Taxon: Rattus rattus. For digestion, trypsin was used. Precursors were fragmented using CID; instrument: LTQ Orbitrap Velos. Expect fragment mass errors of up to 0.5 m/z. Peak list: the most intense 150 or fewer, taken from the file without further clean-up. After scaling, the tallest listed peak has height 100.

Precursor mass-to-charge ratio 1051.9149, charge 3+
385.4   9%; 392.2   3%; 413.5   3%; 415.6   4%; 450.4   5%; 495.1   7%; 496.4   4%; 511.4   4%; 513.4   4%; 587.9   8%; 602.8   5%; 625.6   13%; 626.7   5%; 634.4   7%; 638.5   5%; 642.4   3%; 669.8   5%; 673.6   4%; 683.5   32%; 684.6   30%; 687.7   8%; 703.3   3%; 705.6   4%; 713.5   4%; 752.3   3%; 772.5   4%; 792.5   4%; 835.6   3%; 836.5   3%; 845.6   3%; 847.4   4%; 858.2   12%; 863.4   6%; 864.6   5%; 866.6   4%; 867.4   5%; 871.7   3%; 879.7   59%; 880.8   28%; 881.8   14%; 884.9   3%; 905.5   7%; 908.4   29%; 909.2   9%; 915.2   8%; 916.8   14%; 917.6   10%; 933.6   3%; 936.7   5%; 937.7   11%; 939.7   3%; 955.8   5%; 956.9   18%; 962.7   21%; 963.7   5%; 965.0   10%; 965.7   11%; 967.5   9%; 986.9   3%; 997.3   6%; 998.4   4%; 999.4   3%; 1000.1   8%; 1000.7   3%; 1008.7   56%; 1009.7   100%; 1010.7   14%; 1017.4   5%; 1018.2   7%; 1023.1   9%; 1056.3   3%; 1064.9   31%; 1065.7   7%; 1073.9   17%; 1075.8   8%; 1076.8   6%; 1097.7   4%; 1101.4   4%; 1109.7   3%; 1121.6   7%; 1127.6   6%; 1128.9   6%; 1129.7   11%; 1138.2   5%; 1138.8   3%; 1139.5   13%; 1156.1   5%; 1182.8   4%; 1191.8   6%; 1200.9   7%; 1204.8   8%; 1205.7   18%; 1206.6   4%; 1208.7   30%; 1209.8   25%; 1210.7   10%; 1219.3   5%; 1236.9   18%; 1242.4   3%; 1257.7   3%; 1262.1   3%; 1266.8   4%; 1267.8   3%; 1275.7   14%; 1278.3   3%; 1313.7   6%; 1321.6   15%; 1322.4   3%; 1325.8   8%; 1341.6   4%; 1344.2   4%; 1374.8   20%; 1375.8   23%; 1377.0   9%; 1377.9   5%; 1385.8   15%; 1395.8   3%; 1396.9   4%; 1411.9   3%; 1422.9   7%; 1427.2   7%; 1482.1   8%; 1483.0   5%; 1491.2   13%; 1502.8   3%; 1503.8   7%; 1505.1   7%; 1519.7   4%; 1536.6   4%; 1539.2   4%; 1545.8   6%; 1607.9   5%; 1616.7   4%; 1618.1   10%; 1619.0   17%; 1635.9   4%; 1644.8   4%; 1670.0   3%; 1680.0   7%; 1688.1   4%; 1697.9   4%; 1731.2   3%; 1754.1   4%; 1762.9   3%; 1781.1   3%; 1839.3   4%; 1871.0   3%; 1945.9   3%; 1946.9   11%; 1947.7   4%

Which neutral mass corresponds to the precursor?
That works out to 3152.723 Da: (m/z − 1.00728) × 3.

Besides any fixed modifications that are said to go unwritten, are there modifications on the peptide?
Yes, the peptide has an iTRAQ 8-plex tag on the N-terminus.

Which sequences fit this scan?
(itraq8)-SELASAVLEAVENNTLSIEPVGLQPIR [confident]

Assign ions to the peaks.
879.7: y8
1008.7: y9
683.5: y6
1064.9: b18-H2O^2
1208.7: y11
880.8: y8 13C
1209.8: y11 13C
962.7: b7
1374.8: b11
1073.9: b18^2
1321.6: y12 or b23^2
1275.7: b10
1618.1: b13
385.4: y3
1204.8: b9
1075.8: b8
1422.9: y13
1503.8: b12
634.4: b3
1121.6: y10
863.4: b6
1076.8: b8 13C
963.7: b7 13C
792.5: b5
513.4: y4

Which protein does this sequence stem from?
Rab-3A-interacting protein (Rab3ip, Q62739, Rattus norvegicus), residues 338 to 364.

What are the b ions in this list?
b3, b5, b6, b7, b8, b9, b10, b11, b12, b13 and b18.